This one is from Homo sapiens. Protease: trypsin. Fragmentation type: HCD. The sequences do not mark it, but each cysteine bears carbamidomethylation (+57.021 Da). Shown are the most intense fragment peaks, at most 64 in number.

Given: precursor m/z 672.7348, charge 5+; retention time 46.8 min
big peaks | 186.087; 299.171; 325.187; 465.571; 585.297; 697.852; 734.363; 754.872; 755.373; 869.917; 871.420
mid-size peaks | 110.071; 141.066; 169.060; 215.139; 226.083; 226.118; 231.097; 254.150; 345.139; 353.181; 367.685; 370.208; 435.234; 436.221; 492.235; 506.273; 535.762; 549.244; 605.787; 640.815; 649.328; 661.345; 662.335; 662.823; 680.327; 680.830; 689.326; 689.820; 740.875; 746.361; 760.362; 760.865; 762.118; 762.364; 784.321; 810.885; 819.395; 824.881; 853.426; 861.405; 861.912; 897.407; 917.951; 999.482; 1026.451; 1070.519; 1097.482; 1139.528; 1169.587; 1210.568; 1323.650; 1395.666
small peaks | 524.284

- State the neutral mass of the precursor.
  3358.638 Da = 5 × (m/z − 1.00728).

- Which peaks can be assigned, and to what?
  110.07: imm H; 169.06: b(2)-17; 186.09: b(2); 215.14: int. LT; 226.12: int. PQ; 231.10: int. TE; 299.17: b(3); 325.19: int. PQV; 345.14: int. TEN; 353.18: b(4)-17; 367.69: y(6)^2; 370.21: b(4); 435.23: y(3); 465.57: y(12)^3; 506.27: y(4); 524.28: int. PQVAQ; 535.76: y(9)^2; 585.30: y(10)^2; 640.82: b(12)^2; 649.33: y(11)^2; 661.35: int. PQVAQH; 689.33: b(13)-18^2; 689.82: b(13)-17^2; 697.85: y(12)^2; 734.36: y(6); 746.36: b(14)-17^2; 754.87: b(14)^2; 755.37: b(14)^2 isotope; 810.89: y(14)-17^2; 819.40: y(14)^2; 853.43: b(16)-17^2; 861.41: y(15)-17^2; 861.91: y(15)-17^2 isotope; 869.92: y(15)^2; 871.42: y(7); 917.95: b(17)-17^2; 999.48: y(8); 1070.52: y(9); 1169.59: y(10)

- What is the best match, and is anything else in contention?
  ANLAEIQHQSTSDLLTENPQVAQHPMAPYR, probability 0.99

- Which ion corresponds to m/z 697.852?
  Identity of m/z 697.852: y(12)^2 - the last 12 residues (PQVAQHPMAPYR), charge 2+.

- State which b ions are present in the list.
  b2, b3, b4, b12 and b14.

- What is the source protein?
  RIB43A-like with coiled-coils protein 1 (RIBC1, Q8N443), residues 239 to 268.